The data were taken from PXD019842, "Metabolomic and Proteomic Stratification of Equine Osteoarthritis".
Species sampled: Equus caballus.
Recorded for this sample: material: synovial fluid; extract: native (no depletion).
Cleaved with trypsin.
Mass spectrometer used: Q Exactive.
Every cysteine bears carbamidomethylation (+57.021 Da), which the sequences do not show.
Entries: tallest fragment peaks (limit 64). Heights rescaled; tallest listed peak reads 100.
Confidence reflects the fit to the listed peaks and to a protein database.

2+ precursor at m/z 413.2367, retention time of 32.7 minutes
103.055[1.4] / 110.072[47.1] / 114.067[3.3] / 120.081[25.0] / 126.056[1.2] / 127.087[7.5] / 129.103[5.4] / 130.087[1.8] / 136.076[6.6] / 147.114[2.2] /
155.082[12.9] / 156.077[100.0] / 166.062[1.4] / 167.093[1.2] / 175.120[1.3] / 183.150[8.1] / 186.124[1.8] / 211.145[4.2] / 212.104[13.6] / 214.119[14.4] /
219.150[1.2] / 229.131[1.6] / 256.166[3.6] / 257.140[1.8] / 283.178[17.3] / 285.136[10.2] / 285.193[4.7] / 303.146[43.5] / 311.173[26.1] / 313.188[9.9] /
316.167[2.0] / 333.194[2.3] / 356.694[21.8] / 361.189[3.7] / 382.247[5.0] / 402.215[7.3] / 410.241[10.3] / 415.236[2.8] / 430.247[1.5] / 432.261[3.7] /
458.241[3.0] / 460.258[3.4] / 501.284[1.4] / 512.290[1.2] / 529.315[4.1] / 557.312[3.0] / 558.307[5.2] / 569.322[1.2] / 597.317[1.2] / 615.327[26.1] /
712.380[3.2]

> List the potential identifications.
LPGGVVFH
P(correct): 0.99

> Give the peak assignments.
110.072 = immonium H, 120.081 = immonium F, 127.087 = internal-PG-CO, 155.082 = internal-PG, 156.077 = y1, 183.150 = a2, 211.145 = b2, 212.104 = internal-PGG, 214.119 = internal-GGV, 256.166 = internal-GVV, 285.136 = y2-H2O, 303.146 = y2, 311.173 = internal-PGGV, 313.188 = internal-GGVV, 356.694 = y7++, 402.215 = y3, 410.241 = internal-PGGVV, 501.284 = y4, 557.312 = internal-PGGVVF, 558.307 = y5, 615.327 = y6, 712.380 = y7

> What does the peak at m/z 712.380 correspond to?
That peak, m/z 712.380, is y7: the last 7 residues (PGGVVFH), charge 1+.

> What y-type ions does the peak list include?
y1, y2, y3, y4, y5, y6 and y7.

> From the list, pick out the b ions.
b2.